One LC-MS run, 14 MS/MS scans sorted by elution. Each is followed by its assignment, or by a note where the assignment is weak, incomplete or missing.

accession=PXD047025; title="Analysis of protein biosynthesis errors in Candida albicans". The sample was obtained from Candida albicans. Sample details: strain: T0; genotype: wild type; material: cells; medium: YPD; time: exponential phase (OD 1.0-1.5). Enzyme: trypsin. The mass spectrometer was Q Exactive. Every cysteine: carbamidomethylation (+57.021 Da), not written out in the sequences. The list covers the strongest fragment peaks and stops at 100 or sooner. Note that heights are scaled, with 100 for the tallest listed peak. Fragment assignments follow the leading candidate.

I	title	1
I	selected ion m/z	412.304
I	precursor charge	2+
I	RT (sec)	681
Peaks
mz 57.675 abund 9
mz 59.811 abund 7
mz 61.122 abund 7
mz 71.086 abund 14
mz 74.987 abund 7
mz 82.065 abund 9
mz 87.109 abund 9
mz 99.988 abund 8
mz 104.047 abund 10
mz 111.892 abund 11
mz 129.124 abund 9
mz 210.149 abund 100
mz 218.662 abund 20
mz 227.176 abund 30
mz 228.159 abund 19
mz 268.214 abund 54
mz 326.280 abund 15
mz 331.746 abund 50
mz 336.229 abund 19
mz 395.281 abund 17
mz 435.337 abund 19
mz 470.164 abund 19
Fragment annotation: no assignments
Putative IDs: no confident match
Precursor neutral mass: 822.593 Da

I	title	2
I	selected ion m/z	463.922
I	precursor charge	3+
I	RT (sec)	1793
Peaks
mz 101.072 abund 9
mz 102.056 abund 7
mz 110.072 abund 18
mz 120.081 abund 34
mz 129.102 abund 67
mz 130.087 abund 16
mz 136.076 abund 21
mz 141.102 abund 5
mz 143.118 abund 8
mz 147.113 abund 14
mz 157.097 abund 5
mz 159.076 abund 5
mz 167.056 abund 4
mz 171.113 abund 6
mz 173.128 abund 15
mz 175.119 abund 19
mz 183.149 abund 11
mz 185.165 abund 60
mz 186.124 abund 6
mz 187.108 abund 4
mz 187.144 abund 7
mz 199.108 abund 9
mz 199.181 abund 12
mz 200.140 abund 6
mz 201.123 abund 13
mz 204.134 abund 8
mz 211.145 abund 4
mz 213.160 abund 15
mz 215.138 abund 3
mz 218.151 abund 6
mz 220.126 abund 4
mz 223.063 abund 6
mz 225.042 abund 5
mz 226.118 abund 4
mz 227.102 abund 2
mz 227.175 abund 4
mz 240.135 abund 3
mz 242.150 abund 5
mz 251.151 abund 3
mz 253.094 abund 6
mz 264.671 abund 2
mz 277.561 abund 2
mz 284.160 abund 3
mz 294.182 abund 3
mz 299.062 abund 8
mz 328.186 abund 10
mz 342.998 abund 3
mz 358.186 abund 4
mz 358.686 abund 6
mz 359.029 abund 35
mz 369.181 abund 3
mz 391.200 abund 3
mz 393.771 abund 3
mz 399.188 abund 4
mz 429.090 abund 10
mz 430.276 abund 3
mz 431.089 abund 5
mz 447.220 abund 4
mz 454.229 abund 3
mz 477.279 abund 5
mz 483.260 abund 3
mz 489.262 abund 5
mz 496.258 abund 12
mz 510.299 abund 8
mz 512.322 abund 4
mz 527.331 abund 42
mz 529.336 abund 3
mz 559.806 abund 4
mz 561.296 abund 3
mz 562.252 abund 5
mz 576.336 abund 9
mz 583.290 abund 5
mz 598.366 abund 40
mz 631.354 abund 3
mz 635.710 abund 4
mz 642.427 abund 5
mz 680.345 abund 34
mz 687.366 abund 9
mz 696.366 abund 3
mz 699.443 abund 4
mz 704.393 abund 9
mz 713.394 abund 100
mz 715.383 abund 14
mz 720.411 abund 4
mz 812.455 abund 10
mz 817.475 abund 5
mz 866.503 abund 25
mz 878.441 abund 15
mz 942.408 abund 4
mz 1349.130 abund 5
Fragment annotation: 175.12 is y1, 496.26 is y4, 583.29 is y5, 680.35 is y6, 391.20 is y7²⁺, 878.44 is y8, 201.12 is b2, 284.16 is b3-H2O, 173.13 is a2, 110.07 is imm H
Putative IDs:
- LSTPIPTPSPSHR, probability 0.90
Chemical formula: C61H100N18O19
Matched intensity: 14%
Precursor neutral mass: 1388.744 Da
Stretches of unproven order: L1-S2, T3-I5, P10-H12

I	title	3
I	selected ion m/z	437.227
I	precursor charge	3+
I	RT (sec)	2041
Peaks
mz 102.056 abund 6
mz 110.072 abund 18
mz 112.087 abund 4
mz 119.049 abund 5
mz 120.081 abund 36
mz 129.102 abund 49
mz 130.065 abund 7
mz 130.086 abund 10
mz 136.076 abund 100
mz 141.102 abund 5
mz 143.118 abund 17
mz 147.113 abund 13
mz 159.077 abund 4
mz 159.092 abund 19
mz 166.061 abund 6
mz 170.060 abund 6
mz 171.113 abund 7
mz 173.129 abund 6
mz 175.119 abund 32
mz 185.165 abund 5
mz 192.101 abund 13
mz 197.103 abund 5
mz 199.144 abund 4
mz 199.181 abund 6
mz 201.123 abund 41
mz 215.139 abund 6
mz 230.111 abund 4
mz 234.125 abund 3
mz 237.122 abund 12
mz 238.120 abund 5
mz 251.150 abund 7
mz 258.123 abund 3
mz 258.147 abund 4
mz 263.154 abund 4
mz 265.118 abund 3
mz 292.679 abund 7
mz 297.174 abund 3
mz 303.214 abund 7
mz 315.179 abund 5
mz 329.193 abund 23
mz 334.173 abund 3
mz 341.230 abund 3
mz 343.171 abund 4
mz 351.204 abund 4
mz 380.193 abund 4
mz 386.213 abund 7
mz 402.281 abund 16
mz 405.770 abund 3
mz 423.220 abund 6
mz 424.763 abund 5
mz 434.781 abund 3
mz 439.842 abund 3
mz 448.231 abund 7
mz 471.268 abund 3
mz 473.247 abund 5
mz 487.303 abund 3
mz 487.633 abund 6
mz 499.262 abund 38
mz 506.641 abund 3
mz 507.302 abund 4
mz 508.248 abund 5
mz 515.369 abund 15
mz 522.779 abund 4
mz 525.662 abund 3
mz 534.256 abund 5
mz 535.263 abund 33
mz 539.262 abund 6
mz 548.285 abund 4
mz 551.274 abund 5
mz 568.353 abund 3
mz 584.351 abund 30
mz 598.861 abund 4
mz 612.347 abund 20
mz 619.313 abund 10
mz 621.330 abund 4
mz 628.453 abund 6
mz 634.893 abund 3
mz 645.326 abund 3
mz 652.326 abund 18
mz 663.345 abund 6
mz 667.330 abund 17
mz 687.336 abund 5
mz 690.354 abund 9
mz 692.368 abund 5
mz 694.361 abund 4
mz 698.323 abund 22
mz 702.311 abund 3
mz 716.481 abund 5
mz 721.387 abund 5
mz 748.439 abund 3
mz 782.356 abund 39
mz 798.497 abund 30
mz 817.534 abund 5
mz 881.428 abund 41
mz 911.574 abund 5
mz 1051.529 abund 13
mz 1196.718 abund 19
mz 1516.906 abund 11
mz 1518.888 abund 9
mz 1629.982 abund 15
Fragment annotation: 175.12 is y1, 448.23 is y3, 535.26 is y4, 698.32 is y5, 343.17 is b3, 499.26 is b5, 612.35 is b6, 197.10 is b2-NH3, 315.18 is a3, 471.27 is a5, 584.35 is a6, 102.06 is imm E, 112.09 is imm R-NH3, 136.08 is imm Y, 159.09 is imm W
Putative IDs:
- GREVGIYSSWR, probability 0.85
Chemical formula: C58H88N18O17
Matched intensity: 30%
Precursor neutral mass: 1308.659 Da
Stretches of unproven order: G1-E3, V4-G5, S9-W10
Likely interfering peptide: IHELTSLIVKR/3 at m/z 436.94, with 251.15 is b2, 303.21 is y2, 380.19 is b3, 402.28 is y3, 515.37 is y4, 628.45 is y5

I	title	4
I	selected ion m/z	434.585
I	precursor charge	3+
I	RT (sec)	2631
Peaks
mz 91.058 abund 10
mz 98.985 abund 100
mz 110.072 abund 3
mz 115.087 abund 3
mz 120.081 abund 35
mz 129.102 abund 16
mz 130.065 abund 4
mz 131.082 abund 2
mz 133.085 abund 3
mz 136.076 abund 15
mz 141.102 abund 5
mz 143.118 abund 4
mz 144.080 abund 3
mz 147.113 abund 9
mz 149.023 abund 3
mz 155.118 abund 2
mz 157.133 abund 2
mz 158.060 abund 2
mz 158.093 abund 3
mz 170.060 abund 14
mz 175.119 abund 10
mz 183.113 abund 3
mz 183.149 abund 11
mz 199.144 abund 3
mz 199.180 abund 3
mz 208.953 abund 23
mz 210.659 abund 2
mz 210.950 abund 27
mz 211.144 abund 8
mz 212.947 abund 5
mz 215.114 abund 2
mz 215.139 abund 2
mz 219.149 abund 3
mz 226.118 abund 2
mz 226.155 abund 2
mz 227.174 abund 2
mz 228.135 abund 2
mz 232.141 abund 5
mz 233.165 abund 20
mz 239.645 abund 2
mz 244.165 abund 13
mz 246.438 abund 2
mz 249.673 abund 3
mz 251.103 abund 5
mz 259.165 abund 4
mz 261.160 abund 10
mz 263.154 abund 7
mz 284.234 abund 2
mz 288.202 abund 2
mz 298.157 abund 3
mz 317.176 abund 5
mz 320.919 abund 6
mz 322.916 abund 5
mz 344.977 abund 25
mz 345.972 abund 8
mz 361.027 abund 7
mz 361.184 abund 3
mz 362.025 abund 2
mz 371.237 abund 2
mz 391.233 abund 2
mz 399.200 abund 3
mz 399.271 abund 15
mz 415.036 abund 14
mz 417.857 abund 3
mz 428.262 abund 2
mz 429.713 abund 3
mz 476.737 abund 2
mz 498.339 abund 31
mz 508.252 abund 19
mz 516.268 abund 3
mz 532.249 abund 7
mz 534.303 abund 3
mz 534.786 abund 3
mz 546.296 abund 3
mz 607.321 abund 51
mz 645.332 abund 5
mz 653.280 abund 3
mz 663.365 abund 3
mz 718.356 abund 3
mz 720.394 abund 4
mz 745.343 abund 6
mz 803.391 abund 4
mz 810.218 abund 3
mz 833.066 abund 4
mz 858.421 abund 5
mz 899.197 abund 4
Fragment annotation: no assignments
Putative IDs: no confident match
Precursor neutral mass: 1300.733 Da

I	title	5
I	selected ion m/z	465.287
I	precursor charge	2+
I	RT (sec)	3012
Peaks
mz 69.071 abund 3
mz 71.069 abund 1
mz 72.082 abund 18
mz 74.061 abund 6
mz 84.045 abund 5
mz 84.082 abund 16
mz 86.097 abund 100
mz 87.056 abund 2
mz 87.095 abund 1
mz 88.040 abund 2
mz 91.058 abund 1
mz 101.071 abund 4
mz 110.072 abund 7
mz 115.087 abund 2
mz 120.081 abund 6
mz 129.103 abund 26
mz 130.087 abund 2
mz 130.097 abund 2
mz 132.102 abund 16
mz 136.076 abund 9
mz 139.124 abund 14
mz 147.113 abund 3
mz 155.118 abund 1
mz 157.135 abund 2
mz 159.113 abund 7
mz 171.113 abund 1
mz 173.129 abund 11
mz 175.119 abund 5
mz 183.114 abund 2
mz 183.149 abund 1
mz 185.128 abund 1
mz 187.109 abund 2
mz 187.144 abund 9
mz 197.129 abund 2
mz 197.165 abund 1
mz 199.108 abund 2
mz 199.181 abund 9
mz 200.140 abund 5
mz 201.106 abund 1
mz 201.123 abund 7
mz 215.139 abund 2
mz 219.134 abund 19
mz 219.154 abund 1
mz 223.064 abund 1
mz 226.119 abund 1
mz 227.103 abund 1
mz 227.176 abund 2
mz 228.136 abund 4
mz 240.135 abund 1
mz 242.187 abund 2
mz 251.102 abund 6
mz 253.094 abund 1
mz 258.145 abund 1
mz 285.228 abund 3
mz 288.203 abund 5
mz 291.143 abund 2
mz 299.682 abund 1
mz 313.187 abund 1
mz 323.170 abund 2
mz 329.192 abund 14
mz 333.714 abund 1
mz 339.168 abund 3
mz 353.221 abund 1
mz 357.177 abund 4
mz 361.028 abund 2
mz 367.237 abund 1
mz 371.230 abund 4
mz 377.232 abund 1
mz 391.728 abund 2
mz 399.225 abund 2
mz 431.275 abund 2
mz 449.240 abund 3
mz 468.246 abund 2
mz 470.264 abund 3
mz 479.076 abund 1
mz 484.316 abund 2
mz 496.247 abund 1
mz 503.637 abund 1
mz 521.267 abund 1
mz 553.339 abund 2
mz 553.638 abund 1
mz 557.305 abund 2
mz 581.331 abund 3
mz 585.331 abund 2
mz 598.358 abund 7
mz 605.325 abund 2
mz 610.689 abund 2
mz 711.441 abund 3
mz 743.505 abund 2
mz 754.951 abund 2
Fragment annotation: 132.10 is y1, 219.13 is y2, 242.19 is b2, 371.23 is b3, 484.32 is b4, 598.36 is b5, 299.68 is b5²⁺, 711.44 is b6, 201.12 is y2-H2O, 353.22 is b3-H2O, 581.33 is b5-NH3, 339.17 is internal ELN-H2O, 357.18 is internal ELN, 470.26 is internal ELNI, 84.05 is imm E-H2O, 84.08 is imm K-NH3, 86.10 is imm L/I, 87.06 is imm N
Putative IDs:
- LKELNISI, probability 0.80
Precursor neutral mass: 928.559 Da

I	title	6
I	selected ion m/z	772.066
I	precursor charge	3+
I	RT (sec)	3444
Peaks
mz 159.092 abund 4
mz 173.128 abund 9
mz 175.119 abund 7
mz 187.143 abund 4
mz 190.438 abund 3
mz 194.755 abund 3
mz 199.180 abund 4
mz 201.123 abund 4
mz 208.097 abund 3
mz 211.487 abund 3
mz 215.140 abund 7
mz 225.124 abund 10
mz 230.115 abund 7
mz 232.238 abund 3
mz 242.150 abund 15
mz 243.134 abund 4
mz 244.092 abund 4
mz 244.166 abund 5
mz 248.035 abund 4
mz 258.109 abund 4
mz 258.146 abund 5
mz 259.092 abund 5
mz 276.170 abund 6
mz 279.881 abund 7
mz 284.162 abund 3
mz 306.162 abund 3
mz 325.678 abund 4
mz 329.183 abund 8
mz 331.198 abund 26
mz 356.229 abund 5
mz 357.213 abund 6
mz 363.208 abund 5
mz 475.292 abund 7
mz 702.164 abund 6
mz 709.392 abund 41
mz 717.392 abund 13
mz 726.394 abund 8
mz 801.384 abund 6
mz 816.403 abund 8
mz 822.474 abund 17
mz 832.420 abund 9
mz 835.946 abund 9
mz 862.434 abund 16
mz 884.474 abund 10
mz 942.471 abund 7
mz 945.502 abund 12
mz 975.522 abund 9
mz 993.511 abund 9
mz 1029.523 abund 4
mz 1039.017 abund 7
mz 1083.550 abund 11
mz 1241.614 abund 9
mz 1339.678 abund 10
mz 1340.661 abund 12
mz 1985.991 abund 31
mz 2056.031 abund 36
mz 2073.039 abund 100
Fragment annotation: 475.29 is y4, 717.39 is y6, 832.42 is y7, 945.50 is y8, 835.95 is y14²⁺, 1985.99 is y16, 993.51 is y16²⁺, 2073.04 is y17, 242.15 is b2, 329.18 is b3, 356.23 is y3-H2O, 357.21 is y3-NH3, 2056.03 is y17-NH3, 225.12 is b2-NH3, 230.12 is internal QT, 244.09 is internal EN, 159.09 is imm W
Putative IDs:
- LQSWENLDRNILDNQTQVK, probability 0.90
Chemical formula: C99H160N30O34
Matched intensity: 48%
Precursor neutral mass: 2313.176 Da
Stretches of unproven order: L1-Q2, W4-E5, N6-I11, N14-Q15, T16-K19

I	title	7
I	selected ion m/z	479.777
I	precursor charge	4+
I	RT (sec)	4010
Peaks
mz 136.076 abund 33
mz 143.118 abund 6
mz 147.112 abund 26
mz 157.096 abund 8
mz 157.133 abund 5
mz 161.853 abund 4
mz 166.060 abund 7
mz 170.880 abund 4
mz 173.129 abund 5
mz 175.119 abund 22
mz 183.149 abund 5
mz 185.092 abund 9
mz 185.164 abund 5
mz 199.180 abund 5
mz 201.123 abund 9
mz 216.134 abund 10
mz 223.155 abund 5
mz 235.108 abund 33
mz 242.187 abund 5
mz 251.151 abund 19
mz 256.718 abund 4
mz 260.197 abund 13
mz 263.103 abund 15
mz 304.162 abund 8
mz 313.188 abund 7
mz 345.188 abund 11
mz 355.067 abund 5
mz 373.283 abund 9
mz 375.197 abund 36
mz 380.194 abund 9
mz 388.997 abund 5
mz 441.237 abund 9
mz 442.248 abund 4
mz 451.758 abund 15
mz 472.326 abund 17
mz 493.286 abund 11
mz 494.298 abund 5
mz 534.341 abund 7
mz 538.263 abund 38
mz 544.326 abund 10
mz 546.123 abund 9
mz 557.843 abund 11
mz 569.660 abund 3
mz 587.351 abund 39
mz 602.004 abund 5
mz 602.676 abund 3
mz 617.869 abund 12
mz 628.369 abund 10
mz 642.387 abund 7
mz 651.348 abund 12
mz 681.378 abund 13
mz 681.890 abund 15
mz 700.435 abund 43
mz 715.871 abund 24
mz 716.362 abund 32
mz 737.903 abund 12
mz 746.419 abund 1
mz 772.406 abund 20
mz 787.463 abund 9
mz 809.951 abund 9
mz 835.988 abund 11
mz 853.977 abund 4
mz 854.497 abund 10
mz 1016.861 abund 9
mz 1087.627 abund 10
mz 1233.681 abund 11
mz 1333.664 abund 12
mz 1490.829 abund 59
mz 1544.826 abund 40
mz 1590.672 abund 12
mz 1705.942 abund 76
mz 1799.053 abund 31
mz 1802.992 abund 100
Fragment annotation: 147.11 is y1, 260.20 is y2, 373.28 is y3, 494.30 is y8²⁺, 681.89 is y11²⁺, 1490.83 is y12, 809.95 is y13²⁺, 1705.94 is y14, 1802.99 is y15, 772.41 is b13²⁺, 242.19 is y2-H2O, 183.15 is a2, 313.19 is internal PSK
Putative IDs:
- IPSKQEFVSRIEEILK, probability 0.95
Chemical formula: C87H146N22O26
Matched intensity: 31%
Precursor neutral mass: 1915.079 Da
Stretches of unproven order: E6-V8, S9-E13

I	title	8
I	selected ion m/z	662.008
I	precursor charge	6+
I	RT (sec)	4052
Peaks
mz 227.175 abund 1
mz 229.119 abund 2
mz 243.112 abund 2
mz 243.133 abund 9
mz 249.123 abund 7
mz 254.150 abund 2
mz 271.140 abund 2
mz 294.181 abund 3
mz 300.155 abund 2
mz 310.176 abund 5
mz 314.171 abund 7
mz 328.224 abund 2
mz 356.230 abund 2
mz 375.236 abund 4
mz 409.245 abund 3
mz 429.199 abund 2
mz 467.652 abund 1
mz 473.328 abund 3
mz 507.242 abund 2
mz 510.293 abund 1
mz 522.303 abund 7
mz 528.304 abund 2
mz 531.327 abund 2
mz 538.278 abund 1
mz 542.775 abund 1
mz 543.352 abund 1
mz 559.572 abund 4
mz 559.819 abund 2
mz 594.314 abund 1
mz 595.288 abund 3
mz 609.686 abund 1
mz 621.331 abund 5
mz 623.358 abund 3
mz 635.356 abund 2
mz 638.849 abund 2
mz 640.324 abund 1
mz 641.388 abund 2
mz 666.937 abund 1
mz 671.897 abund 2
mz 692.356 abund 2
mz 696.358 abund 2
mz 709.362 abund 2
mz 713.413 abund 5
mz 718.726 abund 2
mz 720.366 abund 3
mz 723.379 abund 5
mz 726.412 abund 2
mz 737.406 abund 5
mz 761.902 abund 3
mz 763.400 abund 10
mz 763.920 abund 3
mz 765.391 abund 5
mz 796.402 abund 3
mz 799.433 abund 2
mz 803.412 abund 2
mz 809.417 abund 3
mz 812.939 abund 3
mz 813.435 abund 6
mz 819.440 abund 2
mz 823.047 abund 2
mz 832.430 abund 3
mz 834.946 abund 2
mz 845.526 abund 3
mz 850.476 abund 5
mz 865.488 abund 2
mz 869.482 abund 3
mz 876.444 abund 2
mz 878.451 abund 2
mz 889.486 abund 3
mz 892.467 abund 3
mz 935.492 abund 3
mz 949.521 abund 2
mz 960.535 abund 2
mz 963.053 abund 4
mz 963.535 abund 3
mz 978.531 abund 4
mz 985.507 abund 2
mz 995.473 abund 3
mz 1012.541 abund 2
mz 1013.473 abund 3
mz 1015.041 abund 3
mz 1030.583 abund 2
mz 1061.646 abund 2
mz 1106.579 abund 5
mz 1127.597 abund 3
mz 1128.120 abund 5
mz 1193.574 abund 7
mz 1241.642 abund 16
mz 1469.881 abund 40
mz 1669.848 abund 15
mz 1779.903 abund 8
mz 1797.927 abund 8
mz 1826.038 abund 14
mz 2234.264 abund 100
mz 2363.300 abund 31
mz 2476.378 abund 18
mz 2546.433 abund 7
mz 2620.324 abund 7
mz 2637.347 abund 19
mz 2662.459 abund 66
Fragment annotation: no assignments
Putative IDs: no confident match
Precursor neutral mass: 3966.004 Da
Several fragments fit a peptide of similar m/z: TLLEAIDAIEPPTRPTDKPLRLPLQDVYK/5 at m/z 661.37, with 310.18 is y2, 328.22 is b3, 409.25 is y3, 528.30 is b5, 641.39 is b6, 1469.88 is y12, 2234.26 is y19, 2363.30 is y20, 2476.38 is y21, 2662.46 is y23

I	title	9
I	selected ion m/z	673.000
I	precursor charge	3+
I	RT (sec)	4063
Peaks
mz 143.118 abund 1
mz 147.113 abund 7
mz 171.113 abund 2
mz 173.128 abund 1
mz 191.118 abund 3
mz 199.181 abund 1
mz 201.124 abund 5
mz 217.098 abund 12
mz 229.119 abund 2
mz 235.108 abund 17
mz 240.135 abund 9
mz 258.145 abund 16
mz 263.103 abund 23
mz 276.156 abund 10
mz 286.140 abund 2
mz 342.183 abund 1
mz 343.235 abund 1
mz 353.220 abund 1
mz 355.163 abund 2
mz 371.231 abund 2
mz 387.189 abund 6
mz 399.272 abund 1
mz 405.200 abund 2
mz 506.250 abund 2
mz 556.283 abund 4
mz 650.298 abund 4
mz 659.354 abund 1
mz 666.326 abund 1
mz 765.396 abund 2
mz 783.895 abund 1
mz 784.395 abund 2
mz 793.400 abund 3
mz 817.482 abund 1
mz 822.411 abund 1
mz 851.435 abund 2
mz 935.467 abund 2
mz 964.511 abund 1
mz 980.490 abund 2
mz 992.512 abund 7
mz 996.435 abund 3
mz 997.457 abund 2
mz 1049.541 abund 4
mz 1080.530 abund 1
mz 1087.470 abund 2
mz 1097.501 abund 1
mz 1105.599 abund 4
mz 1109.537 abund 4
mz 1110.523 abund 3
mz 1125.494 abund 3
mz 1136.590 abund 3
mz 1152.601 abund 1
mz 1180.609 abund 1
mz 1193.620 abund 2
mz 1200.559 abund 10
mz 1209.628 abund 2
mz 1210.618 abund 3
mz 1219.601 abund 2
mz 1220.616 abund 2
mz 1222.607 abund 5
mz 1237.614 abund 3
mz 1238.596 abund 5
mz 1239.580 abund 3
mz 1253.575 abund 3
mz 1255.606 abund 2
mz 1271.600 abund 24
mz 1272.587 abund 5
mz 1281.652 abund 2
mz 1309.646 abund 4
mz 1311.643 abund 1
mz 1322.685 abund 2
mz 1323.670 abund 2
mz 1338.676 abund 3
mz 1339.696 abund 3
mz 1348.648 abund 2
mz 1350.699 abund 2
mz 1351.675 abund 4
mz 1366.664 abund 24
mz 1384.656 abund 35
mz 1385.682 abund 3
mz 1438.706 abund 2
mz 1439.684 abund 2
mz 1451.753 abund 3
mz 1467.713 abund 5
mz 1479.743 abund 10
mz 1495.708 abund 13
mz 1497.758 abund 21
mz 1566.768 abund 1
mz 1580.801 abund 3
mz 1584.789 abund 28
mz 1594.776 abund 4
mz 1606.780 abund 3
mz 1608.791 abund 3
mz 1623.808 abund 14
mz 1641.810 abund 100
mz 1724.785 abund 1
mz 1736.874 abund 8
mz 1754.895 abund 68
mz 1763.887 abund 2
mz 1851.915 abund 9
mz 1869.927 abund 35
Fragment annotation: no assignments
Putative IDs: no reliable match
Precursor neutral mass: 2015.978 Da

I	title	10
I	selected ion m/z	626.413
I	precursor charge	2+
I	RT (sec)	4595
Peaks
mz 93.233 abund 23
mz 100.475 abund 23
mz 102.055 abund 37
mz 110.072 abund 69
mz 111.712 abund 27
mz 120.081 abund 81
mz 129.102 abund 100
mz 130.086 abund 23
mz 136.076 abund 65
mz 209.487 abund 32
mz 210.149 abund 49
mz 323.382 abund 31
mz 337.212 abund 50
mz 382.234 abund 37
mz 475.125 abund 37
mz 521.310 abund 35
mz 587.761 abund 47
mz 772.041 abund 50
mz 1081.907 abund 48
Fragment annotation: 129.10 is y1-H2O, 130.09 is y1-NH3, 120.08 is imm F
Putative IDs:
- KKFLLLSKFK, probability 0.55
Precursor neutral mass: 1250.811 Da

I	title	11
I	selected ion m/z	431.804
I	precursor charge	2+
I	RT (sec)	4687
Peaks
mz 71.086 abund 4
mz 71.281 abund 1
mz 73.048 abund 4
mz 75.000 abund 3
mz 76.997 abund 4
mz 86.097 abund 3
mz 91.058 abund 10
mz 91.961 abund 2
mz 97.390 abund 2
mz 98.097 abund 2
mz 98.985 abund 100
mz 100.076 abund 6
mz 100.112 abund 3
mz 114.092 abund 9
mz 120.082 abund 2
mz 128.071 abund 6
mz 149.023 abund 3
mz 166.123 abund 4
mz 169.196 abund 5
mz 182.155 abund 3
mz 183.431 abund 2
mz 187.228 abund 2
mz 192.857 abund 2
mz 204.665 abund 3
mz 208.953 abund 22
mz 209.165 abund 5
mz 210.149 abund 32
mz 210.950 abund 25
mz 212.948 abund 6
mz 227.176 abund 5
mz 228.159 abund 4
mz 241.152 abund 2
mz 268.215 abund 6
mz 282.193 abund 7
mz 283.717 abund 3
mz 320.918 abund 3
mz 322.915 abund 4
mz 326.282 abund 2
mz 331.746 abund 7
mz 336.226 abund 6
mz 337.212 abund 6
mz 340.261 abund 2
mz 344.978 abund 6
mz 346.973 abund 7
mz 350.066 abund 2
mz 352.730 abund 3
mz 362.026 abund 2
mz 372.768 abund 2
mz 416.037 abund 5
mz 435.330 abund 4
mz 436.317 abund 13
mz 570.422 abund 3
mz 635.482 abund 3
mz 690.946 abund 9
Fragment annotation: no assignments
Putative IDs: no reliable match
Precursor neutral mass: 861.593 Da

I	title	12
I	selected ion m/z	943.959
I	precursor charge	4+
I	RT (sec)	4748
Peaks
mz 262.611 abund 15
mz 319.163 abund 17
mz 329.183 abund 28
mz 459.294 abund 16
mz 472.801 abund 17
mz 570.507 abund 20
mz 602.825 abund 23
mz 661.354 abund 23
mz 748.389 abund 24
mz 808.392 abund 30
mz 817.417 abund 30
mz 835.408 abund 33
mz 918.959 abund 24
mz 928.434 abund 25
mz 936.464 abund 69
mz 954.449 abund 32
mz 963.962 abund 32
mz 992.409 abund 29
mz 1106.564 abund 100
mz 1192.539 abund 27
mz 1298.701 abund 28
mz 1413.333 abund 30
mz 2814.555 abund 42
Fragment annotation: 459.29 is y4, 661.35 is y6, 748.39 is y7, 835.41 is y8, 936.46 is y9, 1106.56 is y11, 329.18 is y3-NH3, 817.42 is y8-H2O, 954.45 is b15-NH3²⁺
Putative IDs:
- YYDNHEIKQIDQIYTPWSSWVVATSSDSLQAK, probability 0.60
Precursor neutral mass: 3771.807 Da

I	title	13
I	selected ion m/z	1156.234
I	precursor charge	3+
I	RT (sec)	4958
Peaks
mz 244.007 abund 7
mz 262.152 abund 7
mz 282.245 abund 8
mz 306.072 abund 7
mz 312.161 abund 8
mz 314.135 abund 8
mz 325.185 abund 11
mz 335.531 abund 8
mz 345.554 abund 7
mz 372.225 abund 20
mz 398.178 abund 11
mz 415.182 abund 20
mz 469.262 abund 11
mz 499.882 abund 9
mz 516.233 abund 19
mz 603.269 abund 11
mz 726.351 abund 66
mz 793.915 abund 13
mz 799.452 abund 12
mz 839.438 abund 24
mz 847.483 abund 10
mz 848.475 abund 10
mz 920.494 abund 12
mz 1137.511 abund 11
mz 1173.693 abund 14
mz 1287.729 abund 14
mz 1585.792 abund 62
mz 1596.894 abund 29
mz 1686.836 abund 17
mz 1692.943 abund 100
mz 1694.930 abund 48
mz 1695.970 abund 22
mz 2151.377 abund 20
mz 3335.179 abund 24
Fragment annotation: 262.15 is y2, 726.35 is y6, 839.44 is y7, 1585.79 is y13, 1686.84 is y14, 603.27 is b5, 325.19 is internal PNL
Putative IDs:
- YDPNLSSVSPLTYDDITPQNFFLLPEHTSR, probability 0.60
Precursor neutral mass: 3465.680 Da

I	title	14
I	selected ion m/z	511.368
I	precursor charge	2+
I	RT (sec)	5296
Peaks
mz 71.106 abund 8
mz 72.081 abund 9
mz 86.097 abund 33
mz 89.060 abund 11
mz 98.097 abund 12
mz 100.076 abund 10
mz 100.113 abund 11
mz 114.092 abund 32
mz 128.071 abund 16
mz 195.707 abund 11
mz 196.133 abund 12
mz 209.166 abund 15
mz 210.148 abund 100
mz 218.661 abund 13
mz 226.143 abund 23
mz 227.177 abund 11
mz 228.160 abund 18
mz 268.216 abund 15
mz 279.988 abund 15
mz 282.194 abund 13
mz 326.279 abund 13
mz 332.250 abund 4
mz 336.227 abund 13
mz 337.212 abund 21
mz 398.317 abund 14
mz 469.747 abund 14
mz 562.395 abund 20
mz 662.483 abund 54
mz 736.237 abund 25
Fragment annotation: no assignments
Putative IDs: no reliable match
Precursor neutral mass: 1020.721 Da